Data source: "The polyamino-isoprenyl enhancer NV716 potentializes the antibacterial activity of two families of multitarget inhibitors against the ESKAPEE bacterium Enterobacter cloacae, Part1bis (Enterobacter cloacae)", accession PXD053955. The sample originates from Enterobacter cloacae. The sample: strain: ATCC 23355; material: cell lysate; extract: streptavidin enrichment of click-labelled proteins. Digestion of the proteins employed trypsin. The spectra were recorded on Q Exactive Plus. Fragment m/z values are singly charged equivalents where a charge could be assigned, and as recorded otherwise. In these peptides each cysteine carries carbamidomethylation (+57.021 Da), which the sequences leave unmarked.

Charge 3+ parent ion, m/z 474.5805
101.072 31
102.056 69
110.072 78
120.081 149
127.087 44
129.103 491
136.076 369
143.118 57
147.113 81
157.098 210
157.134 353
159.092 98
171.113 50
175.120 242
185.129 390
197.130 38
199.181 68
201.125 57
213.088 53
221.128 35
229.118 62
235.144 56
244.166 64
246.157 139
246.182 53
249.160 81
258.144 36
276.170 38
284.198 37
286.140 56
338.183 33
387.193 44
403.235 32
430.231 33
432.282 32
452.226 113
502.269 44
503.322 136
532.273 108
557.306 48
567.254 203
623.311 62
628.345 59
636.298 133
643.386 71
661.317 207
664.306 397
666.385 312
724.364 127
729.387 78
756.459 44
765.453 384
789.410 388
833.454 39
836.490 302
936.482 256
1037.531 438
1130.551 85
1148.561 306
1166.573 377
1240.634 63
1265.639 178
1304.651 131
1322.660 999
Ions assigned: 175.120 y1 | 403.235 y3 | 532.273 y4 | 661.317 y5 | 789.410 y6 | 936.482 y7 | 1037.531 y8 | 1166.573 y9 | 1265.639 y10 | 1322.660 y11 | 157.098 b2 | 1148.561 y9-H2O | 1304.651 y11-H2O | 129.103 a2 | 201.125 internal VE-CO | 229.118 internal VE | 258.144 internal KE | 276.170 internal FK | 286.140 internal GVE | 102.056 imm(E) | 120.081 imm(F)
Putative IDs:
#1 VGVETFKEEVER | 99%
Mods: none
Chemical formula: C62H100N16O22
Calculated monoisotopic mass: 1420.7198 Da
Precursor mass error: -0.1 ppm
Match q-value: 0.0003
Species: Enterobacter cloacae
Precursor neutral mass: 1420.720 Da
Residues whose order the peaks leave open: V10-E11